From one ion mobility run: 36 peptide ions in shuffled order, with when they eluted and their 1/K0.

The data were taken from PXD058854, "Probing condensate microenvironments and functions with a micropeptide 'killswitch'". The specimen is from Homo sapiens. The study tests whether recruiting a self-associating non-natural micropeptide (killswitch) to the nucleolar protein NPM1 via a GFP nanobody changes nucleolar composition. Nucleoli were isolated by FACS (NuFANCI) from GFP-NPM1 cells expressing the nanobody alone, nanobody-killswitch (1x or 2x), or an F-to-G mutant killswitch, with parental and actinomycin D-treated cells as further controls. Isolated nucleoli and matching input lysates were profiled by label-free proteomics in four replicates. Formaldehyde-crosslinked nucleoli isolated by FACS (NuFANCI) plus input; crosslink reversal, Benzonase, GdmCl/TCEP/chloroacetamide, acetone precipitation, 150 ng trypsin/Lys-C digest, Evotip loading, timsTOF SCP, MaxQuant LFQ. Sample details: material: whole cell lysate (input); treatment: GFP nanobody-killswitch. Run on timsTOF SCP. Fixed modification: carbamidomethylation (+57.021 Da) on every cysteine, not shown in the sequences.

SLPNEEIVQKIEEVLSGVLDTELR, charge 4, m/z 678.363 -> 1/K0 0.926, RT 64.4 min
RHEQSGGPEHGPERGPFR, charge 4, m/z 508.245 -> 1/K0 0.835, RT 11.7 min
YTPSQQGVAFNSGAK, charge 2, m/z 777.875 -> 1/K0 1.017, RT 21.3 min
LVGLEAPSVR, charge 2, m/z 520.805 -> 1/K0 0.828, RT 31.9 min
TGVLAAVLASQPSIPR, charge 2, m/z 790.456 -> 1/K0 1.123, RT 48.3 min
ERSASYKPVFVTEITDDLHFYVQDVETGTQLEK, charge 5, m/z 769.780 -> 1/K0 1.008, RT 58.2 min
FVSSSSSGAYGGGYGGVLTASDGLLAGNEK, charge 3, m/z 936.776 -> 1/K0 1.168, RT 45.2 min
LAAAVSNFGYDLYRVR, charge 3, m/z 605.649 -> 1/K0 0.874, RT 41.6 min
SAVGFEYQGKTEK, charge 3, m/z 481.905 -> 1/K0 0.785, RT 18.4 min
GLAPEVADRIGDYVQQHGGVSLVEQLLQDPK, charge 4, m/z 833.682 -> 1/K0 1.061, RT 59.2 min
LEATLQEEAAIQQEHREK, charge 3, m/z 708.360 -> 1/K0 0.955, RT 23.1 min
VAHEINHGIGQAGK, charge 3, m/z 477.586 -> 1/K0 0.796, RT 11.9 min
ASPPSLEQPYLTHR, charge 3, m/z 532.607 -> 1/K0 0.799, RT 27.9 min
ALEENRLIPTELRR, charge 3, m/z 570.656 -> 1/K0 0.847, RT 30.5 min
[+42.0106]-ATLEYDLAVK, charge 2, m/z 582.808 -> 1/K0 0.907, RT 35.1 min
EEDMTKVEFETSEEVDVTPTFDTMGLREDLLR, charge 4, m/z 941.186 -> 1/K0 1.095, RT 52.2 min
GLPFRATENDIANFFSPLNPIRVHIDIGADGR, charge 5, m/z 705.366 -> 1/K0 0.962, RT 59.9 min
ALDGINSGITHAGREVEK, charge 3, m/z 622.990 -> 1/K0 0.892, RT 24.0 min
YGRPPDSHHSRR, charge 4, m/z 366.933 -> 1/K0 0.727, RT 10.1 min
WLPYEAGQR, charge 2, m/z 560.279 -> 1/K0 0.854, RT 29.0 min
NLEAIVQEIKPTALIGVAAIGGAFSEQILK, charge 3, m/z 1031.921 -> 1/K0 1.326, RT 63.6 min
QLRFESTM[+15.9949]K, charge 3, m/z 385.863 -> 1/K0 0.725, RT 20.9 min
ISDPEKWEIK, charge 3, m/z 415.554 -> 1/K0 0.745, RT 26.4 min
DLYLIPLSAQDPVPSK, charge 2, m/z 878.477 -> 1/K0 1.107, RT 50.3 min
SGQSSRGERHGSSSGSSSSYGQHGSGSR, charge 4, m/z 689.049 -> 1/K0 0.901, RT 10.1 min
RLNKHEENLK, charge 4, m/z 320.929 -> 1/K0 0.652, RT 10.4 min
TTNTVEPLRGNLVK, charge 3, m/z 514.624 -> 1/K0 0.825, RT 25.6 min
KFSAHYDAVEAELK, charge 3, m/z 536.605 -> 1/K0 0.906, RT 26.3 min
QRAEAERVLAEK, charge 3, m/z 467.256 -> 1/K0 0.762, RT 13.5 min
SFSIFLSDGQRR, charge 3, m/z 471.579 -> 1/K0 0.761, RT 37.0 min
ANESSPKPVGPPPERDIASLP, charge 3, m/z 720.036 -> 1/K0 0.894, RT 32.6 min
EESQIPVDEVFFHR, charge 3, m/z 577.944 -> 1/K0 0.840, RT 42.3 min
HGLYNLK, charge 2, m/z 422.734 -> 1/K0 0.809, RT 16.9 min
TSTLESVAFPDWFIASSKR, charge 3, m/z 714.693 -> 1/K0 0.944, RT 53.1 min
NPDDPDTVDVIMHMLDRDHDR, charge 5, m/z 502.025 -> 1/K0 0.743, RT 49.9 min
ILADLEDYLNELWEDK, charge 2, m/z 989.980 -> 1/K0 1.196, RT 62.8 min